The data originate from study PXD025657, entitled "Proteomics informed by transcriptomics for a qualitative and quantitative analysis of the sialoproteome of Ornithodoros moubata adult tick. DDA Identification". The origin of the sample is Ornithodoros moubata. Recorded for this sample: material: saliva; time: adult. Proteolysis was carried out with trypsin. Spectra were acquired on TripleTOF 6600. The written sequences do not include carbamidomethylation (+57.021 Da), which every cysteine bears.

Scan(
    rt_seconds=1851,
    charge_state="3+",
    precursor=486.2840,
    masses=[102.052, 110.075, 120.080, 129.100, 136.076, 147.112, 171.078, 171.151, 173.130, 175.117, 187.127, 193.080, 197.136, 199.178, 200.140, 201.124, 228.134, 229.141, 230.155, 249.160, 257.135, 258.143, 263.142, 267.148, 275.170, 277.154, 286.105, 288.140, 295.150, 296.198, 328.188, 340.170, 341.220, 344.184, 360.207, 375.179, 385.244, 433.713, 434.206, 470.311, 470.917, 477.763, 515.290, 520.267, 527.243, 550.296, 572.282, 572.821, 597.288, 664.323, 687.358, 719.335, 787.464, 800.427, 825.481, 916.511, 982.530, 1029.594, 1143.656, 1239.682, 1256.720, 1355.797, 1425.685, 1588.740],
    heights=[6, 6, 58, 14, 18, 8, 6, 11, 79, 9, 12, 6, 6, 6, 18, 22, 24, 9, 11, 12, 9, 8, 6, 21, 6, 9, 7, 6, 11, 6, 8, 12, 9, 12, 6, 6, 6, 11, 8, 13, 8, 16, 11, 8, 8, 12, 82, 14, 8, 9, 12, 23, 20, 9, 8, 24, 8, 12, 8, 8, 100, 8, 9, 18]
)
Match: TVINLEGDKLVQK
Confidence in the match: almost certain
Modified residues: none | Chemical formula: C64H113N17O21 | Theoretical neutral mass: 1455.8297 Da | Protein's organism: Ornithodoros moubata | Order not shown by the fragments: G7-V11
Labelled peaks: y1 147.112 | a2 173.130 | b2 201.124 | y2-NH3 258.143 | y2 275.170 | b3-H2O 296.198 | int INL 341.220 | y7 787.464 | y8 916.511 | y9 1029.594 | y10 1143.656 | y11-NH3 1239.682 | y11 1256.720 | y12 1355.797